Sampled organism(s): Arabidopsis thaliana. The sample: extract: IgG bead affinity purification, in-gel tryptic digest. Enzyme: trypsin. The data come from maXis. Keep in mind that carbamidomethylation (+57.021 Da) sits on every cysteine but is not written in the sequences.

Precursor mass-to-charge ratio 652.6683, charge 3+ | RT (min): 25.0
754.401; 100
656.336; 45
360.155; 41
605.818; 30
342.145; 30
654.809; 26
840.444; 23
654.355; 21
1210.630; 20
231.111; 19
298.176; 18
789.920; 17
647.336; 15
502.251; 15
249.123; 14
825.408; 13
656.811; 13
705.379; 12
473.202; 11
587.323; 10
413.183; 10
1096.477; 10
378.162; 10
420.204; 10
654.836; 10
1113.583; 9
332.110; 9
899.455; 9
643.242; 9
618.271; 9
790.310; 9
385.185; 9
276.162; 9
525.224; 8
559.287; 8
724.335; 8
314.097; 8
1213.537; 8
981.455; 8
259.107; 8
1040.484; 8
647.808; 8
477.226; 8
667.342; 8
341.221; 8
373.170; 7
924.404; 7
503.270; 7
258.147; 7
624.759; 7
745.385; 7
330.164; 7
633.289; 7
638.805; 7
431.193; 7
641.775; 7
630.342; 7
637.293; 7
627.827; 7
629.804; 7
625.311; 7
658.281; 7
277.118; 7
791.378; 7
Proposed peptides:
1) EFTAPVTPPKEEKPEEK, 0.99
Modifications: none; Monoisotopic mass: 1954.9888 Da; Precursor mass error: -2.9 ppm; Share of listed intensity explained: 48%; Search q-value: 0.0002; Observed mass: 1954.983 Da; Order not fixed by the main ion series: E1-F2, P5-V6, P9-E12, P14-K17
Ion assignments: 249.123 (a2); 258.147 (y2-H2O); 259.107 (b2-H2O); 277.118 (b2); 298.176 (internal-PVT); 360.155 (b3-H2O); 378.162 (b3); 431.193 (b4-H2O); 502.251 (y4); 605.818 (y10(2+)); 630.342 (y5); 647.336 (y11-H2O(2+)); 656.336 (y11(2+)); 754.401 (y13(2+)); 789.920 (y14(2+)); 825.408 (b8-H2O); 840.444 (y15(2+)); 1113.583 (y9); 1210.630 (y10)